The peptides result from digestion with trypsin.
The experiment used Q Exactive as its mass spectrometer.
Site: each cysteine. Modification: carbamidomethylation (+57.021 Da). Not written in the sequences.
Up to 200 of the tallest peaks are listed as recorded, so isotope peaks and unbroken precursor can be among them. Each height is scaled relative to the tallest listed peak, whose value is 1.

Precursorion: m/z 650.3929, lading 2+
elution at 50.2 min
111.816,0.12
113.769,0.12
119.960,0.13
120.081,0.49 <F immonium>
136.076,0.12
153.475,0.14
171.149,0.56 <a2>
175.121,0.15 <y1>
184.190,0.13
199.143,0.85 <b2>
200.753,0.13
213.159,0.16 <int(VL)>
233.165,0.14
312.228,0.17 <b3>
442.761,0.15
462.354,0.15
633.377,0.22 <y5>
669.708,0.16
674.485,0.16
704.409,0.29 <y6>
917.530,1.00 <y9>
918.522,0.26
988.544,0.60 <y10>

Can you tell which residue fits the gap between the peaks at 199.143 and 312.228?
Gap 113.085: leucine or isoleucine (L/I), residue mass 113.084.

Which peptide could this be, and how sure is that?
VVLAGGVAPTLFR
Confidence: confident, 99%

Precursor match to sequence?
The error is +0.1 ppm, given a calculated m/z of 650.3928.